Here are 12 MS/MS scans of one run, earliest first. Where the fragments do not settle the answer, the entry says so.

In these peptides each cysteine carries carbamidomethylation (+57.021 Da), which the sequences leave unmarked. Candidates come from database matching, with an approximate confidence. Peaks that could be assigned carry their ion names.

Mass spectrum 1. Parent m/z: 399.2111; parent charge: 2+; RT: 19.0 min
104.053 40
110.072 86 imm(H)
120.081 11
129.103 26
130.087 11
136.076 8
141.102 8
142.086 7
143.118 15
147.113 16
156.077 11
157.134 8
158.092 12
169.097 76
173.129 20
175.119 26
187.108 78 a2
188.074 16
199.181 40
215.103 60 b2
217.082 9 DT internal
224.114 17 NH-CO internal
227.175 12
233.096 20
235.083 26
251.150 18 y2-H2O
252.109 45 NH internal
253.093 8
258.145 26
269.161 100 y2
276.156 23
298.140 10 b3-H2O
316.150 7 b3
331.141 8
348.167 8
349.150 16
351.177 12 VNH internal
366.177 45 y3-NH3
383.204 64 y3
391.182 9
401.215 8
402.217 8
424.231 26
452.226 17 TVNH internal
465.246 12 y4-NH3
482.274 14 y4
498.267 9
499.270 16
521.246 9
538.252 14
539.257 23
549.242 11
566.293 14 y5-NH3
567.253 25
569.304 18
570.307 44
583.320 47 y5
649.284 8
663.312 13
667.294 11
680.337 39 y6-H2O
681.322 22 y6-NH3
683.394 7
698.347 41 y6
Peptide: VDTVNHL
Estimated probability: 99%

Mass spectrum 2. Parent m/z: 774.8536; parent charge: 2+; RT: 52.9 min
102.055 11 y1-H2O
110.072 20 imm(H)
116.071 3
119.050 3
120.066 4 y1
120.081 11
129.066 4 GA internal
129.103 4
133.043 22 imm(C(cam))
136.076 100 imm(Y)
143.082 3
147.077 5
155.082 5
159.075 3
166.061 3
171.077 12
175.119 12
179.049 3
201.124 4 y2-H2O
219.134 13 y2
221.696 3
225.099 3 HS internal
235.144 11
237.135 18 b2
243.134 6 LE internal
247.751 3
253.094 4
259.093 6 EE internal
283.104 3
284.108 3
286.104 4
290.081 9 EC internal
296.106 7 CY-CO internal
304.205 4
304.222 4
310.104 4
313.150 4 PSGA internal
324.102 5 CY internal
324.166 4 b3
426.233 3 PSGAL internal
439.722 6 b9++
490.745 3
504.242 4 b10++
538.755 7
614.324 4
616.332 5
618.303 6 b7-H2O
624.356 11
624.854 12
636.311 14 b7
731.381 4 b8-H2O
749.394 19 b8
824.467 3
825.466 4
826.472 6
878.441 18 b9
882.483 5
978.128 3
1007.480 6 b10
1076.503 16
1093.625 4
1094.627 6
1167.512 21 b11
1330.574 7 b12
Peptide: VHSPSGALEECYVT
Estimated probability: 99%

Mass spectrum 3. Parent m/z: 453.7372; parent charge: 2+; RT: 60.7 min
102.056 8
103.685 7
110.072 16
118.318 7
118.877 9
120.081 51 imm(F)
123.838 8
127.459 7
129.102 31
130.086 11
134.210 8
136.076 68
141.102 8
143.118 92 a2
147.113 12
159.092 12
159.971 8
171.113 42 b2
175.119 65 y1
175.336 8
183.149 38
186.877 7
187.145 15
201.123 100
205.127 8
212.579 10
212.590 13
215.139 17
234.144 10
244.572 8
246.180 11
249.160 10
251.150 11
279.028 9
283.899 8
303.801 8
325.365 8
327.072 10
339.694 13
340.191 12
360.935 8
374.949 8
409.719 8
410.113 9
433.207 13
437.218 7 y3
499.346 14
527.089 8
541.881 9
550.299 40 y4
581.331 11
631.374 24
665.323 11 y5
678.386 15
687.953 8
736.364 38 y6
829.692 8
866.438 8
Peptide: AVADIFDR
Estimated probability: 99%

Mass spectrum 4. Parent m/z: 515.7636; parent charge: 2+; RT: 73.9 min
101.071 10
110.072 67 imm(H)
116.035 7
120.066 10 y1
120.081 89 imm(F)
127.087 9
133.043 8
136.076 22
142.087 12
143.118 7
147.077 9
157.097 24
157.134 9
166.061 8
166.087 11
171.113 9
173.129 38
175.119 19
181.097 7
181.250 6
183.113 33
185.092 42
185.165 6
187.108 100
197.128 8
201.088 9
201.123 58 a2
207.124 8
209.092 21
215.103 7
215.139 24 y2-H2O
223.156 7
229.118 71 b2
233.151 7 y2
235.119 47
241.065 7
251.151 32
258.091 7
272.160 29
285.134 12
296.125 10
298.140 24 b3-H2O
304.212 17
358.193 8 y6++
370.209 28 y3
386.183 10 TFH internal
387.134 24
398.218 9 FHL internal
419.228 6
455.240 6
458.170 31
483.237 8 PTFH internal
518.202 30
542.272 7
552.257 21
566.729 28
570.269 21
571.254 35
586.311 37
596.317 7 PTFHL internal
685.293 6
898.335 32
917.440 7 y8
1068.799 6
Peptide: LDSPTFHLT
Estimated probability: 99%

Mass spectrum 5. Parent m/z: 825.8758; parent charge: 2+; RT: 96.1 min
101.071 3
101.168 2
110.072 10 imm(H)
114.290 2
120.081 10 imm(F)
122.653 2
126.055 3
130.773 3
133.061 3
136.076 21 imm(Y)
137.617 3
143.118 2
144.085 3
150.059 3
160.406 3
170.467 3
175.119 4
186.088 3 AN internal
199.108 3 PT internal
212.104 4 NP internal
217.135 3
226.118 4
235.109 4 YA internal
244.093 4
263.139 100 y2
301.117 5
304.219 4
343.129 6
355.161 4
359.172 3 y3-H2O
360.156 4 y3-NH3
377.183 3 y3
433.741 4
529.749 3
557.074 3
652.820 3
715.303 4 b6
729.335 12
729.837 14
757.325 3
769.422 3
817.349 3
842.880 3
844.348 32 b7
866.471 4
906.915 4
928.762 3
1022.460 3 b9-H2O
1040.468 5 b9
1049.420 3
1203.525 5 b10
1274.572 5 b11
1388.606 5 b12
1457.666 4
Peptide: SPTEYHEPVYANPF
Estimated probability: 90%

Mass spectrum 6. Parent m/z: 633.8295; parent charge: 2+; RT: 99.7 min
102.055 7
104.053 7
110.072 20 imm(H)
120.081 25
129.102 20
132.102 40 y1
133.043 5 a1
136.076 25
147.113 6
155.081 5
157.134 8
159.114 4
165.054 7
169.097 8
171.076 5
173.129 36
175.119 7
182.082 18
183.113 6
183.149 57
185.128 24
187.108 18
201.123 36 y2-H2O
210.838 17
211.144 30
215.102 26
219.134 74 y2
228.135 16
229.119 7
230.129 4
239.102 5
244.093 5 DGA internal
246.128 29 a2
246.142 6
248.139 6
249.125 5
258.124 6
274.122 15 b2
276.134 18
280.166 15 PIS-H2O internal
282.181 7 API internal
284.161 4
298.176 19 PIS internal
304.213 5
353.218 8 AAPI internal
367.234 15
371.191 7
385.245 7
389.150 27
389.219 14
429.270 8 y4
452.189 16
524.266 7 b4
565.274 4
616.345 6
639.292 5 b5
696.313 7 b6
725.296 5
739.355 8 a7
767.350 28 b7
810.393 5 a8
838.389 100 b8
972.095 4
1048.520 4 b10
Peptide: CLIHDGAAPISL
Estimated probability: 99%

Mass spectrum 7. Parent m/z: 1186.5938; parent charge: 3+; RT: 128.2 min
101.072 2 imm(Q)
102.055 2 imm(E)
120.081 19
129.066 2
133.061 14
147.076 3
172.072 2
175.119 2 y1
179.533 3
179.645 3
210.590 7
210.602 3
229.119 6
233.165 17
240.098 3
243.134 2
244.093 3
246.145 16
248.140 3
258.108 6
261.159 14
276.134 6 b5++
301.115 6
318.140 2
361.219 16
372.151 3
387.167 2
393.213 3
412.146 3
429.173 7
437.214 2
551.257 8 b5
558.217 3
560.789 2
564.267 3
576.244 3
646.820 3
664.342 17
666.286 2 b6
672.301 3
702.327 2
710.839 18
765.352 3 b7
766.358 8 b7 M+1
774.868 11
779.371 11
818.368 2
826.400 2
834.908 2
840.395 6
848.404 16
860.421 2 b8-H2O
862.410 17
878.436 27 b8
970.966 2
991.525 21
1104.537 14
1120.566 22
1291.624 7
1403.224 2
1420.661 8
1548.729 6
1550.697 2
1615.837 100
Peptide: TSHPQDVIEDLSQNSITGEHSQLLDDGHKKAR via the M+2 peak
Estimated probability: 60%

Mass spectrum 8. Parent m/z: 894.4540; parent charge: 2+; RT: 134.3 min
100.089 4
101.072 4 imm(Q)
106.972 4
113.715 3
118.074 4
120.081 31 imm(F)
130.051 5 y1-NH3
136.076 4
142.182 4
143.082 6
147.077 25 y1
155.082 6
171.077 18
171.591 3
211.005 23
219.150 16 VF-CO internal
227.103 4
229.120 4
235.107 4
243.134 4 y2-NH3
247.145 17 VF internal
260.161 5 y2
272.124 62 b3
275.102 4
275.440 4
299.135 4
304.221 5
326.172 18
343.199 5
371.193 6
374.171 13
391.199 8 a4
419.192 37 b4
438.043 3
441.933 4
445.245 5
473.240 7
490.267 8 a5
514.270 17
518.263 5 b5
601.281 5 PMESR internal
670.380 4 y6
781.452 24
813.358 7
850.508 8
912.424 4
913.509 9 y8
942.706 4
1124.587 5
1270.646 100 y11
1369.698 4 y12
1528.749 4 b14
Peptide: GDVFVPMESRPDVVLQ
Estimated probability: 90%

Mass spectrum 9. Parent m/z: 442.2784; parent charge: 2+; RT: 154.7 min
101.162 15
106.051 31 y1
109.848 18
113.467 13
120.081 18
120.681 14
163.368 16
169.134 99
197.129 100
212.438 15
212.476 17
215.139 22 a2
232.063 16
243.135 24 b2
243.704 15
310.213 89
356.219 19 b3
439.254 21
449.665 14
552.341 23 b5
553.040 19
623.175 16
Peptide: ELLPVLIS
Estimated probability: 95%

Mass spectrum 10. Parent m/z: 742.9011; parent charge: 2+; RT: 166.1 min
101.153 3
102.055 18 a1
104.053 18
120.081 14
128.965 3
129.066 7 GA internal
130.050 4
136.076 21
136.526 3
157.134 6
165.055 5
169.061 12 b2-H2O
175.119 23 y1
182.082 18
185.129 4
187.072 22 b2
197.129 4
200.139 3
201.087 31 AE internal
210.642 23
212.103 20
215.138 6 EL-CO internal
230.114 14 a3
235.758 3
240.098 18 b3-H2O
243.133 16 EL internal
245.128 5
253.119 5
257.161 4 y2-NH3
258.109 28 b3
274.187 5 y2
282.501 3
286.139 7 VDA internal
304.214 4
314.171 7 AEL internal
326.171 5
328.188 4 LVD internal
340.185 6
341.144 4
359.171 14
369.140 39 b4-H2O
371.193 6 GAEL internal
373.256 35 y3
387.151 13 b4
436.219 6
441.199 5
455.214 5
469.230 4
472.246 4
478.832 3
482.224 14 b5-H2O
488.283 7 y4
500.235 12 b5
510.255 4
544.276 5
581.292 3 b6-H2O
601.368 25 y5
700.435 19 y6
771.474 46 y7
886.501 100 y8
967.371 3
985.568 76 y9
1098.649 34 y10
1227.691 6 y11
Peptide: EGAELVDAVLDVVR
Estimated probability: 99%

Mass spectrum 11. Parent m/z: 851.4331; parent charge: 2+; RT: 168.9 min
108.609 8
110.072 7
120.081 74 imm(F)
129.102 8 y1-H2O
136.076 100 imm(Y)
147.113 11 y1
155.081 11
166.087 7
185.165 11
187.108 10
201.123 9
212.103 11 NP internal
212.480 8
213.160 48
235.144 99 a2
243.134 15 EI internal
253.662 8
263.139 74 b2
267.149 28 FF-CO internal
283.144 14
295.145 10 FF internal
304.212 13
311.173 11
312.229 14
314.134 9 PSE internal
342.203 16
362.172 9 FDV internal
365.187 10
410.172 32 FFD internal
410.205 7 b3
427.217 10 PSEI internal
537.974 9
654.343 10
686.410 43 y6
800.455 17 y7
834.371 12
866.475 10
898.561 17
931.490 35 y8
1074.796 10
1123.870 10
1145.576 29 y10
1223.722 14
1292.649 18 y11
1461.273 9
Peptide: VYFFDVMNPSEILK
Estimated probability: 99%

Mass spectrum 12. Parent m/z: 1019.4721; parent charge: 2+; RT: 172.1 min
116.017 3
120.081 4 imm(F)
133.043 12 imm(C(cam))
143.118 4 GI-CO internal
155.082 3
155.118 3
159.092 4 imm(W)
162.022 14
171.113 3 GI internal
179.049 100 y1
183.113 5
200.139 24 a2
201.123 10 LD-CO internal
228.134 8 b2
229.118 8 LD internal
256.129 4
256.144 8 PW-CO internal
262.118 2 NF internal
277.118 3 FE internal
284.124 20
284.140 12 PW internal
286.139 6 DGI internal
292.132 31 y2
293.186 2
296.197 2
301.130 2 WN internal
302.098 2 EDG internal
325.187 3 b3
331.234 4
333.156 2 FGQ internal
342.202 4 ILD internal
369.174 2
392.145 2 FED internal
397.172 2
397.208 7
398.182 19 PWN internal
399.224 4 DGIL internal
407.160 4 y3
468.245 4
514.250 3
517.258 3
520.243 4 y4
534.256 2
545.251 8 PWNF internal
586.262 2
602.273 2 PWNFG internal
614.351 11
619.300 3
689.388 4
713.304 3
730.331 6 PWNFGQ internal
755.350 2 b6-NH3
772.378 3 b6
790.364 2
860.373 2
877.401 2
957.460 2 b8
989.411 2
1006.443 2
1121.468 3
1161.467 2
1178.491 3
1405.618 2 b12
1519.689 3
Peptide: NIPWNFGQFEDGILDIC
Estimated probability: 99%

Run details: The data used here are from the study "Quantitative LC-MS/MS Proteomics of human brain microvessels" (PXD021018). Organism: Homo sapiens. Label-free quantitative proteomics of microvessels isolated from human brain samples to measure drug-metabolizing enzymes, transporters and other proteins for use in physiologically based pharmacokinetic models. The samples are individual donor brains. Sample details: material: brain microvessels; extract: tryptic peptides (FASP). Proteolysis: trypsin. These are HCD spectra acquired on Q Exactive HF.